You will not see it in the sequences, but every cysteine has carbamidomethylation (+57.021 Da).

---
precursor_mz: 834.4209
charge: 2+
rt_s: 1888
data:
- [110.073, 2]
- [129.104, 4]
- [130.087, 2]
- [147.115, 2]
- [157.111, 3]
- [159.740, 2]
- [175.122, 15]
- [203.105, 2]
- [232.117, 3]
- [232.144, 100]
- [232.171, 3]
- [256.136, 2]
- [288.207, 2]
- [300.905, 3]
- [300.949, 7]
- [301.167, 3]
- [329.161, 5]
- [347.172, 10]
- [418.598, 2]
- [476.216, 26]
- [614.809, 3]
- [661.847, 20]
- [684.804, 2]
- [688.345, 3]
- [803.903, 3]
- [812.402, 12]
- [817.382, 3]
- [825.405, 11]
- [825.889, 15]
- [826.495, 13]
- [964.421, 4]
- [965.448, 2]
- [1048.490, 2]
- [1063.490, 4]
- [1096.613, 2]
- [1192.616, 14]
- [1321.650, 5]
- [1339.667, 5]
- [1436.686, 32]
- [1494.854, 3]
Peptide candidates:
1. TTATNVVAYRDEN(+0.98)GR, probability 70%
Precursor neutral mass: 1666.827 Da
Peak assignments: 175.122: y1 | 232.144: y2 | 347.172: y3 | 476.216: y4 | 203.105: b2 | 1192.616: b11 | 1321.650: b12 | 1436.686: b13 | 157.111: y1-H2O | 329.161: y3-H2O | 964.421: y8-NH3 | 1063.490: y9-NH3 | 825.405: p-H2O^2+

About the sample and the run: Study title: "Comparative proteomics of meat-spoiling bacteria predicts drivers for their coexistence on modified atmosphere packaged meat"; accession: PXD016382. Recorded for this sample: material: bacterial cells; medium: meat simulation medium; time: exponential growth phase. The protease used was trypsin. Fragment spectra were generated by HCD and measured on Q Exactive HF-X.